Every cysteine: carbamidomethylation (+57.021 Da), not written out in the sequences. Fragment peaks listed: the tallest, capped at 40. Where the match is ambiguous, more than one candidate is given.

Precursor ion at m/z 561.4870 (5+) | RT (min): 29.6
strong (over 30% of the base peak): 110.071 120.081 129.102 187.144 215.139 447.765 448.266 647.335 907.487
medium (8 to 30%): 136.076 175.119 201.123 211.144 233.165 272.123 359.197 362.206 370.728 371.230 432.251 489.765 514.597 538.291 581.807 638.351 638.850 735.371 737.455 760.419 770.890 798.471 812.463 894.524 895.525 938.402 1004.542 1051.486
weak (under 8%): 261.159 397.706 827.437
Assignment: VCEHPLSDIVIAGEAAHPLPHTFHR - 90%
Mods: only the fixed ones | Formula: C125H191N37O35S | Calculated mass: 2802.4024 Da | Error: -1.3 ppm | Intensity explained: 30% | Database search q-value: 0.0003 | Taxon: Homo sapiens | Order not shown by the fragments: V1-D8, G13-H17, P20-H24
Peak annotations: 175.119 is y1, 397.706 is y6(2+), 907.487 is y7, 1004.542 is y8, 735.371 is y13(2+), 770.890 is y14(2+), 827.437 is y15(2+), 938.402 is b8, 1051.486 is b9, 272.123 is EAA internal, 110.071 is imm(H), 120.081 is imm(F)

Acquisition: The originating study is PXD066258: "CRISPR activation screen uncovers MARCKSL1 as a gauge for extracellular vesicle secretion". The sample originates from Homo sapiens. The study asks how cells balance plasma membrane budding and late endosome fusion in extracellular vesicle release, following up a CRISPRa screen that identified MARCKSL1 as a regulator of CD63 surface display. These runs are gel bands from TurboID proximity biotinylation pull-downs used to find MARCKSL1 interaction partners in human cells. Protease used: trypsin. Fragmentation by HCD.